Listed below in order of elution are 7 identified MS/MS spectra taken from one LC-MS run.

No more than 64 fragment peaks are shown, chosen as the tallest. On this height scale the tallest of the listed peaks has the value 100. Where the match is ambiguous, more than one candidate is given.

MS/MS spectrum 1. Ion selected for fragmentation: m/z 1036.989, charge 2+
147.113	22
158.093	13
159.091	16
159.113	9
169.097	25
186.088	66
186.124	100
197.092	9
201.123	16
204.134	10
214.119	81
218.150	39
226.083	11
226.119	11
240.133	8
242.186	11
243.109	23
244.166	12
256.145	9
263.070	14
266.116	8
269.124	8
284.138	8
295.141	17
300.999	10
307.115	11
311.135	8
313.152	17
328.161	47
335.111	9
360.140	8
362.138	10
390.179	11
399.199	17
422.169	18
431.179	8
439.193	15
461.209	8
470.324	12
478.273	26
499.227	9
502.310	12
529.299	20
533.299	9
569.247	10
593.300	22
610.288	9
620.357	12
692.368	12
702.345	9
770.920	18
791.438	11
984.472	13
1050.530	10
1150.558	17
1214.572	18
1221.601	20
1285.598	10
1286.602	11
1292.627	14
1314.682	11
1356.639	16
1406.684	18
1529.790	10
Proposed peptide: NVNAGFNAATEEYVDM(+15.99)IKA
ID confidence: very strong
Theoretical neutral mass: 2071.9521 Da
Cleavages seen: 11 of 18
Fragment ions:
147.113	22	?
158.093	13	int. NA-CO
159.091	16	?
159.113	9	?
169.097	25	?
186.088	66	int. NA
186.124	100	a2
197.092	9	b2-NH3
201.123	16	y2-NH3
204.134	10	?
214.119	81	b2
218.150	39	y2
226.083	11	?
226.119	11	?
240.133	8	?
242.186	11	int. IK
243.109	23	int. NAG
244.166	12	?
256.145	9	?
263.070	14	int. DM(+15.99)
266.116	8	?
269.124	8	?
284.138	8	?
295.141	17	?
300.999	10	?
307.115	11	?
311.135	8	b3-NH3
313.152	17	?
328.161	47	b3
335.111	9	?
360.140	8	int. TEE
362.138	10	int. VDM(+15.99)
390.179	11	int. NAGF
399.199	17	b4
422.169	18	?
431.179	8	int. ATEE
439.193	15	b5-NH3
461.209	8	?
470.324	12	?
478.273	26	y4
499.227	9	?
502.310	12	?
529.299	20	y5-CH4SO
533.299	9	?
569.247	10	?
593.300	22	y5
610.288	9	?
620.357	12	?
692.368	12	y6
702.345	9	?
770.920	18	?
791.438	11	?
984.472	13	y8
1050.530	10	?
1150.558	17	y10-CH4SO
1214.572	18	y10
1221.601	20	y11-CH4SO
1285.598	10	y11
1286.602	11	y11 13C
1292.627	14	?
1314.682	11	?
1356.639	16	y12
1406.684	18	y13-CH4SO
1529.790	10	?

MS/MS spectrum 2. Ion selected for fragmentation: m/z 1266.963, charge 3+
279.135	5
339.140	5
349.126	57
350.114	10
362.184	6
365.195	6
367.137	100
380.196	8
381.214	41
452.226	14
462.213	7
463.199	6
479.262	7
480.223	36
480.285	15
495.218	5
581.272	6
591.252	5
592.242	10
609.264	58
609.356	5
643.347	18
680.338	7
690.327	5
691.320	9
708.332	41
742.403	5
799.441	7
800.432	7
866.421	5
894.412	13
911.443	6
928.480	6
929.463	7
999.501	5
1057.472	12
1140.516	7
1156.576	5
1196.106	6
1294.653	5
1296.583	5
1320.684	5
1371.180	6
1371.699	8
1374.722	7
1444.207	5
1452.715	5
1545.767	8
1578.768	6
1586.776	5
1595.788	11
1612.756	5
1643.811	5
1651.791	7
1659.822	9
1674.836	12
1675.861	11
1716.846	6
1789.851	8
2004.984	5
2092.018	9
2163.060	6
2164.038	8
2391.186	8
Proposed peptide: NDHIEVWYTHLNLASSKDNWYRGAQGVYVFSK via the M+1 peak
ID confidence: very strong
Theoretical neutral mass: 3796.8386 Da
Cleavages seen: 18 of 31
Fragment ions:
279.135	5	?
339.140	5	a3
349.126	57	b3-H2O
350.114	10	b3-NH3
362.184	6	int. HIE-H2O
365.195	6	int. HLN
367.137	100	b3
380.196	8	int. HIE
381.214	41	y3
452.226	14	a4
462.213	7	b4-H2O
463.199	6	b4-NH3
479.262	7	int. HIEV
480.223	36	b4
480.285	15	y4
495.218	5	int. DHIE
581.272	6	a5
591.252	5	b5-H2O
592.242	10	b5-NH3
609.264	58	b5
609.356	5	?
643.347	18	y5
680.338	7	a6
690.327	5	b6-H2O
691.320	9	?
708.332	41	b6
742.403	5	y6
799.441	7	y7
800.432	7	?
866.421	5	a7
894.412	13	b7
911.443	6	?
928.480	6	?
929.463	7	?
999.501	5	?
1057.472	12	b8
1140.516	7	b9-H2O
1156.576	5	?
1196.106	6	?
1294.653	5	?
1296.583	5	?
1320.684	5	y23 2+
1371.180	6	y24 2+
1371.699	8	?
1374.722	7	y12
1444.207	5	y25-NH3 2+
1452.715	5	y25 2+
1545.767	8	y26 2+
1578.768	6	?
1586.776	5	y27-NH3 2+
1595.788	11	?
1612.756	5	?
1643.811	5	?
1651.791	7	?
1659.822	9	b28 2+
1674.836	12	y14
1675.861	11	?
1716.846	6	?
1789.851	8	y15
2004.984	5	y17
2092.018	9	y18
2163.060	6	y19
2164.038	8	?
2391.186	8	?

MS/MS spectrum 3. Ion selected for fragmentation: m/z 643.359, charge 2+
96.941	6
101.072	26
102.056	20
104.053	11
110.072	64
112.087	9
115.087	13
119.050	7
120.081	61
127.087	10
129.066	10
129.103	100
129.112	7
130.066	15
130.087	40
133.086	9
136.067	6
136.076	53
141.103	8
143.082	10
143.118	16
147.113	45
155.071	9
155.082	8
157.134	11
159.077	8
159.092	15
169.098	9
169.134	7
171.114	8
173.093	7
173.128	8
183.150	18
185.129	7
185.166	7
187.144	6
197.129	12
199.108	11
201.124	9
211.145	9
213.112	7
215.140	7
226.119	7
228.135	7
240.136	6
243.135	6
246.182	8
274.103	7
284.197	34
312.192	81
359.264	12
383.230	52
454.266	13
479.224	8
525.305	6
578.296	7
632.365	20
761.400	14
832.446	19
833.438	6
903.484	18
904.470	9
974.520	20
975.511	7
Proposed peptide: (+27.99)-LGLAAAETGDLVK
ID confidence: strong
Theoretical neutral mass: 1284.6925 Da
Cleavages seen: 9 of 12
Fragment ions:
96.941	6	?
101.072	26	?
102.056	20	imm E
104.053	11	?
110.072	64	?
112.087	9	?
115.087	13	?
119.050	7	?
120.081	61	?
127.087	10	?
129.066	10	?
129.103	100	y1-H2O
129.112	7	?
130.066	15	?
130.087	40	y1-NH3
133.086	9	?
136.067	6	?
136.076	53	?
141.103	8	?
143.082	10	?
143.118	16	?
147.113	45	y1
155.071	9	?
155.082	8	?
157.134	11	?
159.077	8	?
159.092	15	?
169.098	9	?
169.134	7	?
171.114	8	a2
173.093	7	?
173.128	8	?
183.150	18	?
185.129	7	?
185.166	7	?
187.144	6	?
197.129	12	?
199.108	11	b2
201.124	9	?
211.145	9	?
213.112	7	?
215.140	7	?
226.119	7	?
228.135	7	?
240.136	6	?
243.135	6	?
246.182	8	y2
274.103	7	int. TGD
284.197	34	a3
312.192	81	b3
359.264	12	y3
383.230	52	b4
454.266	13	b5
479.224	8	?
525.305	6	b6
578.296	7	?
632.365	20	y6
761.400	14	y7
832.446	19	y8
833.438	6	?
903.484	18	y9
904.470	9	?
974.520	20	y10
975.511	7	?

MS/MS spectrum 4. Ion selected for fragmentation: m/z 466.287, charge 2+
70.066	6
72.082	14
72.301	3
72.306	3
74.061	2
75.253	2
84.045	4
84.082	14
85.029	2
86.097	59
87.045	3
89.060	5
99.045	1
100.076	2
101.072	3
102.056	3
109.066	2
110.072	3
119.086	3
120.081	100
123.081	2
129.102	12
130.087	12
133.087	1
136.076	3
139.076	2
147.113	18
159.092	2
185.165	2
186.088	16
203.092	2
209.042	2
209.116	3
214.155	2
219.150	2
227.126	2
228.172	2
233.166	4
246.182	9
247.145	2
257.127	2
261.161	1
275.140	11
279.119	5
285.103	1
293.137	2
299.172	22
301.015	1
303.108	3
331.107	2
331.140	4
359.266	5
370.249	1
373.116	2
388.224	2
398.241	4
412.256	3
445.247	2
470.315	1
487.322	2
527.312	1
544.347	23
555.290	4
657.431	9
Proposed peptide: (+27.99)-VFLGQLVK
ID confidence: strong
Theoretical neutral mass: 930.5539 Da
Cleavages seen: 6 of 7
Fragment ions:
70.066	6	?
72.082	14	imm V
72.301	3	?
72.306	3	?
74.061	2	?
75.253	2	?
84.045	4	imm Q-NH3
84.082	14	imm K-NH3
85.029	2	?
86.097	59	imm L/I
87.045	3	?
89.060	5	?
99.045	1	?
100.076	2	a1
101.072	3	imm Q
102.056	3	?
109.066	2	?
110.072	3	?
119.086	3	?
120.081	100	imm F
123.081	2	?
129.102	12	y1-H2O
130.087	12	y1-NH3
133.087	1	?
136.076	3	?
139.076	2	?
147.113	18	y1
159.092	2	?
185.165	2	?
186.088	16	int. GQ
203.092	2	?
209.042	2	?
209.116	3	?
214.155	2	?
219.150	2	?
227.126	2	?
228.172	2	y2-H2O
233.166	4	int. FL-CO
246.182	9	y2
247.145	2	a2
257.127	2	b2-H2O
261.161	1	int. FL
275.140	11	b2
279.119	5	?
285.103	1	?
293.137	2	?
299.172	22	int. LGQ
301.015	1	?
303.108	3	?
331.107	2	?
331.140	4	?
359.266	5	y3
370.249	1	?
373.116	2	?
388.224	2	b3
398.241	4	int. GQLV
412.256	3	int. LGQL
445.247	2	b4
470.315	1	?
487.322	2	y4
527.312	1	?
544.347	23	y5
555.290	4	b5-H2O
657.431	9	y6

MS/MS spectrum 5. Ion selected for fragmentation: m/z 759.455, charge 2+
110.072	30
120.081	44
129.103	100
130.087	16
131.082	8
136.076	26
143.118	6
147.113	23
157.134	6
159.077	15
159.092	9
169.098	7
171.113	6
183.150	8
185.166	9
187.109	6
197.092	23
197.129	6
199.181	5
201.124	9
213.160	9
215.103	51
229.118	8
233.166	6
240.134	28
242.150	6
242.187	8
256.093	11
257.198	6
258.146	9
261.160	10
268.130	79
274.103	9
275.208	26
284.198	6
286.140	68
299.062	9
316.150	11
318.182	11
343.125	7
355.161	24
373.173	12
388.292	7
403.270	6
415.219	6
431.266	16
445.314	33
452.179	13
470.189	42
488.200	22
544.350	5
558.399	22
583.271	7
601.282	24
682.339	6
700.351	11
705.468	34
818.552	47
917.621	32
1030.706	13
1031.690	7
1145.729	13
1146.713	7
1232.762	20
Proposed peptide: (+27.99)-VSASDLVLFLGLKK
ID confidence: strong
Theoretical neutral mass: 1516.8865 Da
Cleavages seen: 12 of 13
Fragment ions:
110.072	30	?
120.081	44	imm F
129.103	100	y1-H2O
130.087	16	y1-NH3
131.082	8	int. SA-CO
136.076	26	?
143.118	6	int. LG-CO
147.113	23	y1
157.134	6	?
159.077	15	int. SA
159.092	9	?
169.098	7	?
171.113	6	int. LG
183.150	8	?
185.166	9	int. LV-CO
187.109	6	a2
197.092	23	b2-H2O
197.129	6	?
199.181	5	?
201.124	9	int. DL-CO
213.160	9	int. LV
215.103	51	b2
229.118	8	int. DL
233.166	6	int. LF-CO
240.134	28	?
242.150	6	?
242.187	8	int. LK
256.093	11	int. ASD-H2O
257.198	6	y2-H2O
258.146	9	a3
261.160	10	int. LF
268.130	79	b3-H2O
274.103	9	int. ASD
275.208	26	y2
284.198	6	int. LGL
286.140	68	b3
299.062	9	?
316.150	11	int. SDL
318.182	11	int. FLG
343.125	7	?
355.161	24	b4-H2O
373.173	12	b4
388.292	7	y3
403.270	6	?
415.219	6	int. SDLV
431.266	16	int. LFLG
445.314	33	y4
452.179	13	?
470.189	42	b5-H2O
488.200	22	b5
544.350	5	?
558.399	22	y5
583.271	7	b6-H2O
601.282	24	b6
682.339	6	b7-H2O
700.351	11	b7
705.468	34	y6
818.552	47	y7
917.621	32	y8
1030.706	13	y9
1031.690	7	?
1145.729	13	y10
1146.713	7	?
1232.762	20	y11

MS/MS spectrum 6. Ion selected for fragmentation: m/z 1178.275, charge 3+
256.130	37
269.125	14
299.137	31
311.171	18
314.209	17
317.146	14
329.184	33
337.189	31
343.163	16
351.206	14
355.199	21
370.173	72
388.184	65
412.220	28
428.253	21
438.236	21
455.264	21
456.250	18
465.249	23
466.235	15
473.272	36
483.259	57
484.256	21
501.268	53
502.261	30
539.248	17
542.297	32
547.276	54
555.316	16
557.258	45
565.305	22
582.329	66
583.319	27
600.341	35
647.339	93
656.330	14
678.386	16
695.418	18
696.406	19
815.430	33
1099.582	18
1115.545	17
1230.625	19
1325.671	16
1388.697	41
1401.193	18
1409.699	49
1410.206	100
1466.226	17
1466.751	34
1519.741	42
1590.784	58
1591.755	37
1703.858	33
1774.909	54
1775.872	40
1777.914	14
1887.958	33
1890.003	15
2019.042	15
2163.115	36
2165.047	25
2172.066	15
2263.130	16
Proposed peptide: ATNTLVLPASVSDVGSMIALAMSAMRQPAPGSTAKS via the M+2 peak
ID confidence: strong
Theoretical neutral mass: 3529.7943 Da
Cleavages seen: 16 of 35
Fragment ions:
256.130	37	int. PAS
269.125	14	b3-H2O
299.137	31	int. TNT-H2O
311.171	18	int. NTL-H2O
314.209	17	int. TLV
317.146	14	int. TNT
329.184	33	int. NTL
337.189	31	?
343.163	16	int. PGST
351.206	14	?
355.199	21	int. PASV
370.173	72	b4-H2O
388.184	65	b4
412.220	28	?
428.253	21	int. NTLV
438.236	21	?
455.264	21	?
456.250	18	?
465.249	23	?
466.235	15	?
473.272	36	a5
483.259	57	b5-H2O
484.256	21	?
501.268	53	b5
502.261	30	?
539.248	17	?
542.297	32	int. PGSTAK
547.276	54	?
555.316	16	?
557.258	45	int. PASVSD
565.305	22	?
582.329	66	b6-H2O
583.319	27	b6-NH3
600.341	35	b6
647.339	93	y7
656.330	14	?
678.386	16	?
695.418	18	b7-H2O
696.406	19	b7-NH3
815.430	33	y9
1099.582	18	y11
1115.545	17	?
1230.625	19	y12
1325.671	16	y27 2+
1388.697	41	y14
1401.193	18	y29-NH3 2+
1409.699	49	y29 2+
1410.206	100	y29 2+ 13C
1466.226	17	y30 2+
1466.751	34	?
1519.741	42	y15
1590.784	58	y16
1591.755	37	?
1703.858	33	y17
1774.909	54	y18
1775.872	40	?
1777.914	14	?
1887.958	33	y19
1890.003	15	?
2019.042	15	y20
2163.115	36	?
2165.047	25	?
2172.066	15	?
2263.130	16	?

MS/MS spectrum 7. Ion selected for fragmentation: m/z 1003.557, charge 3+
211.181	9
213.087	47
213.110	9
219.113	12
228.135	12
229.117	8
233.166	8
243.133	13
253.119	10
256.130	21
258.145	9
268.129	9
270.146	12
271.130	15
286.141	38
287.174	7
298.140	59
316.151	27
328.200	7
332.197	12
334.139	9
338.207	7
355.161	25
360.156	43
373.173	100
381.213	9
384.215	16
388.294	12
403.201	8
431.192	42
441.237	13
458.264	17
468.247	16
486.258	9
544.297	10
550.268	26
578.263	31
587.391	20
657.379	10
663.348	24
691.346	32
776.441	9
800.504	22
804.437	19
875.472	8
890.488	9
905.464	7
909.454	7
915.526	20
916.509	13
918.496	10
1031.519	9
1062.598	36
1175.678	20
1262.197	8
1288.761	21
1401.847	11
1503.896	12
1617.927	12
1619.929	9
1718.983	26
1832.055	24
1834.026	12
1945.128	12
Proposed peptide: DSLGLPDFAFLLTDTLLIFDNVAQKIK via the M+1 peak
ID confidence: very strong
Theoretical neutral mass: 3006.6318 Da
Cleavages seen: 15 of 26
Fragment ions:
211.181	9	?
213.087	47	int. PD
213.110	9	?
219.113	12	int. FA
228.135	12	?
229.117	8	?
233.166	8	?
243.133	13	?
253.119	10	?
256.130	21	?
258.145	9	int. SLG
268.129	9	?
270.146	12	?
271.130	15	?
286.141	38	?
287.174	7	?
298.140	59	b3-H2O
316.151	27	b3
328.200	7	int. AQK
332.197	12	int. AFL
334.139	9	int. DFA
338.207	7	?
355.161	25	b4-H2O
360.156	43	int. PDF
373.173	100	b4
381.213	9	?
384.215	16	?
388.294	12	y3
403.201	8	?
431.192	42	int. PDFA
441.237	13	?
458.264	17	y8 2+
468.247	16	b5-H2O
486.258	9	b5
544.297	10	?
550.268	26	?
578.263	31	int. PDFAF
587.391	20	y5
657.379	10	?
663.348	24	?
691.346	32	int. PDFAFL
776.441	9	?
800.504	22	y7
804.437	19	?
875.472	8	?
890.488	9	?
905.464	7	?
909.454	7	?
915.526	20	y8
916.509	13	?
918.496	10	?
1031.519	9	?
1062.598	36	y9
1175.678	20	y10
1262.197	8	?
1288.761	21	y11
1401.847	11	y12
1503.896	12	?
1617.927	12	y14
1619.929	9	?
1718.983	26	y15
1832.055	24	y16
1834.026	12	?
1945.128	12	y17

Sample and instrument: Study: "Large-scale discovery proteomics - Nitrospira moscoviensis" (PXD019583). The sample was sourced from Nitrospira moscoviensis. Peptides were produced with trypsin as the protease. Data were collected on Q Exactive.